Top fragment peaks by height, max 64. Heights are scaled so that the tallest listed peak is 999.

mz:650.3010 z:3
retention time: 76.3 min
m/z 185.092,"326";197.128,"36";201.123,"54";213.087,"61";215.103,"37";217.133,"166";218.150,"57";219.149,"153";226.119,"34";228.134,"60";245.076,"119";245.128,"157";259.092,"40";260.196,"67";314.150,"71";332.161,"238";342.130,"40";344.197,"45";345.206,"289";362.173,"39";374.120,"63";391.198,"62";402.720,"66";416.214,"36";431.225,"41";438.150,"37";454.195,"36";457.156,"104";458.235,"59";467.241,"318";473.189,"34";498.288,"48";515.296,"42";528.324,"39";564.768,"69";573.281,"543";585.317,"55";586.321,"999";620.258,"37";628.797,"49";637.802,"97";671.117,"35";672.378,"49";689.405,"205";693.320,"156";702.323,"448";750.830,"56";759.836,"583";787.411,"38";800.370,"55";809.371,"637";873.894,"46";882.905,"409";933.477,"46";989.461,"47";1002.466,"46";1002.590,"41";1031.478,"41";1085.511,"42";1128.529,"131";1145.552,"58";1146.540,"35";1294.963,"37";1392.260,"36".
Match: SPFVDEEPDEDGSTIRR [99%]
Mods: none
Molecular formula: C81H125N23O33
Calculated monoisotopic mass: 1947.8810 Da
Error: +0.1 ppm
Share of listed intensity explained: 74%
Protein match: Uncharacterized protein (CT1940, Q8KB51)
Location: 356-372
Organism: Chlorobaculum tepidum
Precursor neutral mass: 1947.881 Da
Residues whose order the peaks leave open: S1-P2, P8-D9, G12-R17
Fragment assignments: {"b2": 185.092, "int. PD": 213.087, "int. VD": 215.103, "int. PF-CO": 217.133, "int. DE": 245.076, "int. PF": 245.128, "int. EE": 259.092, "b3-H2O": 314.150, "b3": 332.161, "int. EPD": 342.130, "int. PFV": 344.197, "y6²⁺": 345.206, "int. FVD": 362.173, "int. DEE": 374.120, "y7²⁺": 402.720, "b4": 431.225, "int. PDED": 457.156, "y8-H2O²⁺": 458.235, "y8²⁺": 467.241, "int. VDEE": 473.189, "y4-NH3": 528.324, "y10-NH3²⁺": 564.768, "y10²⁺": 573.281, "y11-H2O²⁺": 628.797, "y11²⁺": 637.802, "y6-NH3": 672.378, "y6": 689.405, "y12-H2O²⁺": 693.320, "y12²⁺": 702.323, "y13-H2O²⁺": 750.830, "y13²⁺": 759.836, "y7-NH3": 787.411, "y14-H2O²⁺": 800.370, "y14²⁺": 809.371, "y15-H2O²⁺": 873.894, "y15²⁺": 882.905, "y8": 933.477, "y9-NH3": 1031.478, "y10-NH3": 1128.529, "y10": 1145.552}

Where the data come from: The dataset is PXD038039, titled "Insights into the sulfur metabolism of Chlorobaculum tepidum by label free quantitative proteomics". Sample species: Chlorobaculum tepidum TLS. Conditions of this sample: material: whole cell lysate; time: 40 hours post incubation. Proteins were proteolysed with trypsin. Fragmented using HCD.